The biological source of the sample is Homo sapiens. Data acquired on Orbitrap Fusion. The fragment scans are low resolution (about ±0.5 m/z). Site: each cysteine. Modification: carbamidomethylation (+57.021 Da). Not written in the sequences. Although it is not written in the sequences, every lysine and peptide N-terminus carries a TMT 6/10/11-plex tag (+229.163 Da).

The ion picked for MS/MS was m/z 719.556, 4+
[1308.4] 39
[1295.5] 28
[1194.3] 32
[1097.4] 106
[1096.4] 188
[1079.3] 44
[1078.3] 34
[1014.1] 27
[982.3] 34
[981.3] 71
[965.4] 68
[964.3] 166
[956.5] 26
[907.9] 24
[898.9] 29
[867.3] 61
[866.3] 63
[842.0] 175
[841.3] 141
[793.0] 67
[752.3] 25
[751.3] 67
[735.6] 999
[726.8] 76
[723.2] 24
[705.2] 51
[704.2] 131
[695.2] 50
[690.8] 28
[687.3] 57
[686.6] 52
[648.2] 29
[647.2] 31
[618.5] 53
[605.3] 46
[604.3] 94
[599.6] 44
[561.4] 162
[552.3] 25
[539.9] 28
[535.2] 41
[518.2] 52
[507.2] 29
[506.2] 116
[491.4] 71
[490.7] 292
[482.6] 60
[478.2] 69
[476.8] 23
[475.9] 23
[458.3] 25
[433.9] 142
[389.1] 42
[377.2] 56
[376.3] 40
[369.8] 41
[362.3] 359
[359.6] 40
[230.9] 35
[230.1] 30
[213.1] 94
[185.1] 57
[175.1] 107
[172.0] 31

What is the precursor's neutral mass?
The calculation (m/z − 1.00728) × 4 returns 2874.195 Da.

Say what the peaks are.
175.1: y1 +R, 389.1: y3 +VD, 518.2: y4 +E, 647.2: y5 +E, 704.2: y6 +G, 735.6: y12++, 490.7: y12+++, 793.0: y13++ +D, 841.3: y14++ +P, 561.4: y14+++, 377.2: b1 +F, 478.2: b2 +T, 535.2: b3 +G, 1194.3: b8, 604.3: b4-H3PO4, 751.3: b5-H3PO4, 866.3: b6-H3PO4, 981.3: b7-H3PO4, 1096.4: b8-H3PO4, 1308.4: b10-H3PO4, 907.9: b14-H3PO4++, 964.3: b6 or y8, 605.3: b4-H3PO4 isotope, 705.2: y6 isotope, 982.3: b7-H3PO4 isotope, 1097.4: b8-H3PO4 isotope

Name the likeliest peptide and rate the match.
FTGS(ph)FDDDPDPHRDPYGEEVDR (0.98)

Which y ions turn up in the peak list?
y1, y3, y4, y5, y6, y12, y13 and y14.

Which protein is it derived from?
Protein transport protein Sec16A (SEC16A, O15027), residues 1324 to 1345.

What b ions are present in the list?
b1, b2, b3 and b8.